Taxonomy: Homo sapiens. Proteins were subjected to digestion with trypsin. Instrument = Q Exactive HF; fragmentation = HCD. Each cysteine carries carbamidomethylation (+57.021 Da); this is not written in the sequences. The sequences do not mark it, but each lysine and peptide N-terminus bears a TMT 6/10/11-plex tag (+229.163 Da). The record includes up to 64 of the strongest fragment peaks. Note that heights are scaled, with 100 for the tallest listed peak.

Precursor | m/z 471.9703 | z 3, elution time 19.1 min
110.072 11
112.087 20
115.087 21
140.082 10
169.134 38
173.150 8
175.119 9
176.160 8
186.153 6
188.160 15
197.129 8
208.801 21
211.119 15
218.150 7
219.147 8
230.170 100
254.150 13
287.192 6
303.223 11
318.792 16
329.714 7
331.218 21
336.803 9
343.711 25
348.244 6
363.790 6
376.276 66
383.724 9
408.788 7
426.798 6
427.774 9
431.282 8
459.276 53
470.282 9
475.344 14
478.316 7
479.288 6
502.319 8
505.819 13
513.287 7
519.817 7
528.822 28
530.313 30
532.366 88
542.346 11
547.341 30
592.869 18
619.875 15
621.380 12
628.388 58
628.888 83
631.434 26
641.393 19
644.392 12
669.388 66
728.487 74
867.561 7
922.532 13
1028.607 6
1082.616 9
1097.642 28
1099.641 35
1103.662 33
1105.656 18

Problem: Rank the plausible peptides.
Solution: {"TQARPVGVK": "very high"}

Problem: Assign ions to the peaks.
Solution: 376.276: y1, 475.344: y2, 532.366: y3, 631.434: y4, 728.487: y5, 478.316: y7++, 542.346: y8++, 331.218: b1, 459.276: b2, 530.313: b3, 343.711: b4++, 470.282: b7++, 519.817: b8++, 867.561: y6-NH3, 513.287: b3-NH3, 669.388: b4-NH3, 383.724: b5-NH3++, 922.532: b7-NH3, 303.223: a1, 431.282: a2, 502.319: a3, 169.134: internal-PV-CO, 197.129: internal-PV, 254.150: internal-PVG, 112.087: imm(R-NH3), 230.170: whole tag

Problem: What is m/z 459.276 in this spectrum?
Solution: The identity of the m/z 459.276 peak is b2: the first 2 residues (TQ), charge 1+.

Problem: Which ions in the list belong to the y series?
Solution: y1, y2, y3, y4, y5, y7 and y8.

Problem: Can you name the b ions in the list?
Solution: b1, b2, b3, b4, b7 and b8.